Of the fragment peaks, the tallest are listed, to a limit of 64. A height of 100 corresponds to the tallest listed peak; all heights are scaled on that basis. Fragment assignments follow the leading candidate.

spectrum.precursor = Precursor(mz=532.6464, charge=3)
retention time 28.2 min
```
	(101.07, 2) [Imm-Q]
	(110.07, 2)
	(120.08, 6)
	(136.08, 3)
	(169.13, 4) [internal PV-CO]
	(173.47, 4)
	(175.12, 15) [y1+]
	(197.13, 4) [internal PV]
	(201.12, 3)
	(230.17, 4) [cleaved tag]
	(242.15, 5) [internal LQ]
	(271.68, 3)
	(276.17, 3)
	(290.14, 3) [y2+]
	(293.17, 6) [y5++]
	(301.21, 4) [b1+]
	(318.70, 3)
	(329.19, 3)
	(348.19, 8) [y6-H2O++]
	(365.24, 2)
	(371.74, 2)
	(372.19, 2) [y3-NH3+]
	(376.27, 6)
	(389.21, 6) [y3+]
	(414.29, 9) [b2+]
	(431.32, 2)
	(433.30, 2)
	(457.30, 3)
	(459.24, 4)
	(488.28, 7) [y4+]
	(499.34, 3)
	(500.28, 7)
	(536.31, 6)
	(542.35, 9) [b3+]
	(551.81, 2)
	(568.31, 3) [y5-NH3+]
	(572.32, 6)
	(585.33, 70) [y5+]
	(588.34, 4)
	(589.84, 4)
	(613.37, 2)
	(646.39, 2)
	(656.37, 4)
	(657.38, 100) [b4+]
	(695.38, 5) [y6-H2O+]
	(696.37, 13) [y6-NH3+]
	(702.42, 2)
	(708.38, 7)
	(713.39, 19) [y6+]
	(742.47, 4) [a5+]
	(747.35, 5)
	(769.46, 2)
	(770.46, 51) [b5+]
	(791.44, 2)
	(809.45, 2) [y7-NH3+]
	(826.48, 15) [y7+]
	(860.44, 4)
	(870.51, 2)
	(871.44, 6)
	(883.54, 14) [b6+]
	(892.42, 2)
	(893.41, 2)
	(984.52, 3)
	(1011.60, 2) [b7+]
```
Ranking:
1) (tmt)-ALQDIIQPVVDR - high
Mods: a TMT 6/10/11-plex tag on the N-terminus
Molecular formula: C68[13C]4H123N18[15N]O21
Precursor error: -4.5 ppm
Matched intensity: 75%
Bond coverage: 11 of 11
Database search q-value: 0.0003
Protein match: General negative regulator of transcription subunit 1 (CTHT_0042750, G0SAL9)
Order not shown by the fragments: none

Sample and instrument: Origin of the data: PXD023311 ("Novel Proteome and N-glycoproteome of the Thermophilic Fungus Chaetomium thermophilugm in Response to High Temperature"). The origin of the sample is Thermochaetoides thermophila. For digestion, trypsin was used. Acquisition details: instrument Q Exactive Plus, fragmentation HCD.